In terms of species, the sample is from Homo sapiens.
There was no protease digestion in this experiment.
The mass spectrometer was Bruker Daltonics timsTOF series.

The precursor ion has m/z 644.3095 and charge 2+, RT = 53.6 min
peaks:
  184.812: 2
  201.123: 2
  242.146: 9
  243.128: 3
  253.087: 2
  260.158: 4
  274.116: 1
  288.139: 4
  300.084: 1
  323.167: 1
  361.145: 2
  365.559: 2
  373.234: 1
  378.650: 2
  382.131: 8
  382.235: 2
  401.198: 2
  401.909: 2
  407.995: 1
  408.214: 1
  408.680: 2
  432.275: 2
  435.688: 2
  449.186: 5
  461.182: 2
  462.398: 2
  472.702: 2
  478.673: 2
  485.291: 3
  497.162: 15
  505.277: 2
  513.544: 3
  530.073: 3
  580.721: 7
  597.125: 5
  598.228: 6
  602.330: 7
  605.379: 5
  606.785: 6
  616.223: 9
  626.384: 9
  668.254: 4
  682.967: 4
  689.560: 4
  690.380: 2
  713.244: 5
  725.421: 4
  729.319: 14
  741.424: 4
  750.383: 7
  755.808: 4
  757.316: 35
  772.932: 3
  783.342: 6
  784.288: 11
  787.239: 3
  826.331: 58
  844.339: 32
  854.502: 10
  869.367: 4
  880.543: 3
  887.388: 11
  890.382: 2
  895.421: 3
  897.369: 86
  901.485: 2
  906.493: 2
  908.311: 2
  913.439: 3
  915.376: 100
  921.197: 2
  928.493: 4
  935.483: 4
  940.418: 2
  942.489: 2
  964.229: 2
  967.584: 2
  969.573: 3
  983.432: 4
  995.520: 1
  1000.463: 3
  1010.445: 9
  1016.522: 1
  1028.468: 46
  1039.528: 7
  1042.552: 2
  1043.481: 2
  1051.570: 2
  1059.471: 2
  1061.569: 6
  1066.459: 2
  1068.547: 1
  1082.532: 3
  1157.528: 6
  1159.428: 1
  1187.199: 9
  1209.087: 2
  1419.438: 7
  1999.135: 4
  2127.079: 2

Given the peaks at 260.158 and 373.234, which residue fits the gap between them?
The gap amounts to 113.076; the matching residue is leucine or isoleucine (L/I) at residue mass 113.084.

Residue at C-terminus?
The residue is leucine or isoleucine (L/I).

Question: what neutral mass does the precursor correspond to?
1286.604 Da, the result of (m/z minus 1.00728) times 2.

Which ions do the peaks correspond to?
201.123 int. LS, 242.146 y2-H2O, 243.128 y2-NH3, 253.087 b2, 260.158 y2, 373.234 y3, 382.131 b3, 449.186 b8-H2O^2, 497.162 b4, 626.384 y6-H2O, 729.319 a6, 757.316 b6, 826.331 b7-H2O, 844.339 b7, 887.388 a8, 897.369 b8-H2O, 906.493 y8, 915.376 b8, 1000.463 a9, 1010.445 b9-H2O, 1028.468 b9

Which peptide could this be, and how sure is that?
DHEDFLSAIQL
Match confidence: very strong
Other contenders: nothing close

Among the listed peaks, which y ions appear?
y2, y3 and y8.

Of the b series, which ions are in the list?
b2, b3, b4, b6, b7, b8 and b9.

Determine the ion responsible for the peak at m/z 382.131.
The peak at m/z 382.131 comes from b3, that is, the first 3 residues (DHE), charge 1+.

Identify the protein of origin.
EEF1A lysine methyltransferase 4 (EEF1AKMT4, P0DPD7), residues 245 to 255.